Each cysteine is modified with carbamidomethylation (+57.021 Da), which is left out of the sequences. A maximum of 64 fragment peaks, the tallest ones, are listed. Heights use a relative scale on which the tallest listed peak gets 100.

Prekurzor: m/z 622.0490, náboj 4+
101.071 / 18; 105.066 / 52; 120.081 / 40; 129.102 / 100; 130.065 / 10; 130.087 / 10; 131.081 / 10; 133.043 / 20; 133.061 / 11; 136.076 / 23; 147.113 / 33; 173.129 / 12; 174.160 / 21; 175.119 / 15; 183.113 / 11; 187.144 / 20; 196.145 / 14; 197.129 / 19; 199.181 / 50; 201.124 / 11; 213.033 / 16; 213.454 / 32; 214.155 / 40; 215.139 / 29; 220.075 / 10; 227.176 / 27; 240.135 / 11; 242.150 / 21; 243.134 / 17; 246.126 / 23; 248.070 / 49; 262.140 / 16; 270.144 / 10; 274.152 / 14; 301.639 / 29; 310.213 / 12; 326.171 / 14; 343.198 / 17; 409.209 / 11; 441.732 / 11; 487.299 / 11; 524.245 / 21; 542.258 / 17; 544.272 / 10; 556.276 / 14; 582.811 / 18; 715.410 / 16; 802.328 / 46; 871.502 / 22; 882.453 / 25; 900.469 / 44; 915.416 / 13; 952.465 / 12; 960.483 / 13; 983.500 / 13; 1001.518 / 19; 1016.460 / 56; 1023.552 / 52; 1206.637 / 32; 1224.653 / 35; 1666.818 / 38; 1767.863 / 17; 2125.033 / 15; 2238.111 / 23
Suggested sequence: SCINDKTPECEKPVGTLFFDK
Est. probability: 90%
Elemental formula: C108H169N27O36S2 | Theoretical neutral mass: 2484.1665 Da | Error: +0.2 ppm | Backbone bonds with an ion: 9 of 20 | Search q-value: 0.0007 | Precursor neutral mass: 2484.167 Da | Stretches of unproven order: S1-C2, N4-K6, P8-K12, P13-L17
Peak assignments:
101.071 / 18 <none>; 105.066 / 52 <none>; 120.081 / 40 <immonium F>; 129.102 / 100 <y1-H2O>; 130.065 / 10 <none>; 130.087 / 10 <y1-NH3>; 131.081 / 10 <none>; 133.043 / 20 <immonium C(cam)>; 133.061 / 11 <none>; 136.076 / 23 <none>; 147.113 / 33 <y1>; 173.129 / 12 <none>; 174.160 / 21 <none>; 175.119 / 15 <none>; 183.113 / 11 <none>; 187.144 / 20 <none>; 196.145 / 14 <none>; 197.129 / 19 <none>; 199.181 / 50 <none>; 201.124 / 11 <none>; 213.033 / 16 <none>; 213.454 / 32 <none>; 214.155 / 40 <none>; 215.139 / 29 <none>; 220.075 / 10 <a2>; 227.176 / 27 <none>; 240.135 / 11 <none>; 242.150 / 21 <none>; 243.134 / 17 <none>; 246.126 / 23 <none>; 248.070 / 49 <b2>; 262.140 / 16 <y2>; 270.144 / 10 <none>; 274.152 / 14 <none>; 301.639 / 29 <none>; 310.213 / 12 <none>; 326.171 / 14 <none>; 343.198 / 17 <none>; 409.209 / 11 <y3>; 441.732 / 11 <none>; 487.299 / 11 <none>; 524.245 / 21 <none>; 542.258 / 17 <none>; 544.272 / 10 <none>; 556.276 / 14 <y4>; 582.811 / 18 <none>; 715.410 / 16 <none>; 802.328 / 46 <none>; 871.502 / 22 <none>; 882.453 / 25 <none>; 900.469 / 44 <none>; 915.416 / 13 <none>; 952.465 / 12 <none>; 960.483 / 13 <none>; 983.500 / 13 <none>; 1001.518 / 19 <none>; 1016.460 / 56 <none>; 1023.552 / 52 <y9>; 1206.637 / 32 <none>; 1224.653 / 35 <none>; 1666.818 / 38 <y14>; 1767.863 / 17 <y15>; 2125.033 / 15 <y18>; 2238.111 / 23 <y19>

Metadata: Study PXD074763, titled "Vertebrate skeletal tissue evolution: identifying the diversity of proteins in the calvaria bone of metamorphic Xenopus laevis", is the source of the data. The sample derives from Xenopus laevis. Experimental condition: material: calvaria bone (frontoparietal); time: stage NF60 (metamorphic tadpole). Protease used: trypsin. For these measurements the instrument was Q Exactive HF-X. Fragment peaks have been charge-reduced to 1+ wherever their charge could be determined.